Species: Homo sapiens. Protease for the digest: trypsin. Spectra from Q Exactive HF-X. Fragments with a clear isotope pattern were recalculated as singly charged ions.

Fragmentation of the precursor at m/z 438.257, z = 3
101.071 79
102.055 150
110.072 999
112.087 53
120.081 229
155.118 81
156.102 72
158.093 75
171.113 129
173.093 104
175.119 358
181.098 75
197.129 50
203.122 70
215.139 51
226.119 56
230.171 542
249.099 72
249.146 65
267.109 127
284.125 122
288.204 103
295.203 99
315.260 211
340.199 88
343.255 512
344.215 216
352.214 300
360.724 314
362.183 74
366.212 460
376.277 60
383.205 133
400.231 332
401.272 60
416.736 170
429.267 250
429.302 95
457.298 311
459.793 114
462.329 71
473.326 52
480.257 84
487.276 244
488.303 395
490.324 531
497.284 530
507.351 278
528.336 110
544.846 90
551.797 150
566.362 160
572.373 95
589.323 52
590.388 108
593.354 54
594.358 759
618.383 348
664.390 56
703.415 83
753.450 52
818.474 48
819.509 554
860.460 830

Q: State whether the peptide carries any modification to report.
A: Yes, this peptide has a TMT 6/10/11-plex tag on the N-terminus.

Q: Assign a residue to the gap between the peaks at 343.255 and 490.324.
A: The step is 147.069; phenylalanine (F) has residue mass 147.068 and matches it.

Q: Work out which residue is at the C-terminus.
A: Arginine [R].

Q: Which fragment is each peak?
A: 175.119 -> y1, 400.231 -> y4, 497.284 -> y5, 249.146 -> y5^2, 343.255 -> b1, 490.324 -> b2, 618.383 -> b3, 158.093 -> y1-NH3, 383.205 -> y4-NH3, 480.257 -> y5-NH3, 315.260 -> a1, 462.329 -> a2, 590.388 -> a3, 226.119 -> int PGA, 101.071 -> immonium Q, 112.087 -> immonium R-NH3, 120.081 -> immonium F, 230.171 -> cleaved tag

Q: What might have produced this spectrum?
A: (+229.16)-IFQPTPPGAR, 99%

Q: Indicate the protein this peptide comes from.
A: Pre-mRNA-splicing factor ATP-dependent RNA helicase DHX16 (DHX16, O60231), residues 659 to 668.